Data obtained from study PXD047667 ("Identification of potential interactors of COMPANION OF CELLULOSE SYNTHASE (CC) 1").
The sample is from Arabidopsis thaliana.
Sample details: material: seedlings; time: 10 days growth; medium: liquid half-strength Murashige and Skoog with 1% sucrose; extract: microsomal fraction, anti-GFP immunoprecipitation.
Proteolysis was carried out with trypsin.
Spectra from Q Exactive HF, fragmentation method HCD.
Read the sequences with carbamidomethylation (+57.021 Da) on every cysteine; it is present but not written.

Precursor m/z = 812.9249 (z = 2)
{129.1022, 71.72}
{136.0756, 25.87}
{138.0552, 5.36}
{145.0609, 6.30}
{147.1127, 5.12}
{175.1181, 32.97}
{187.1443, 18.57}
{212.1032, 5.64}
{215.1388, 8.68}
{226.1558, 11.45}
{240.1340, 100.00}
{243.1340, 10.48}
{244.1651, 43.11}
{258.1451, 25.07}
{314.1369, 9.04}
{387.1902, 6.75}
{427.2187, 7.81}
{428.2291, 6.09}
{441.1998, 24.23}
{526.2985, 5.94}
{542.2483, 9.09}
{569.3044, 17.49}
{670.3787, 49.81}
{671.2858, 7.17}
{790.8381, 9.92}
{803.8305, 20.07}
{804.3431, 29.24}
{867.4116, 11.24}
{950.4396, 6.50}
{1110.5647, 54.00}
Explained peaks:
* 147.11 = y(1)
* 244.17 = y(2)
* 670.38 = y(6)
* 1110.56 = y(10)
* 145.06 = b(1)
* 258.15 = b(2)
* 387.19 = b(3)
* 129.10 = y(1)-H2O
* 226.16 = y(2)-H2O
* 240.13 = b(2)-H2O
* 215.14 = internal IE-CO
* 243.13 = internal IE
* 314.14 = internal PSE
* 427.22 = internal PSEL
* 441.20 = internal PVED
Peptide matches: {"(+43.01)-TIEKPVEDPSELPK": 0.90}
Modified residues: carbamylation on the N-terminus | Molecular formula: C71H117N17O26 | Calculated monoisotopic mass: 1623.8356 Da | Error: -0.2 ppm | Share of listed intensity explained: 67% | Bonds covered: 7 of 13 | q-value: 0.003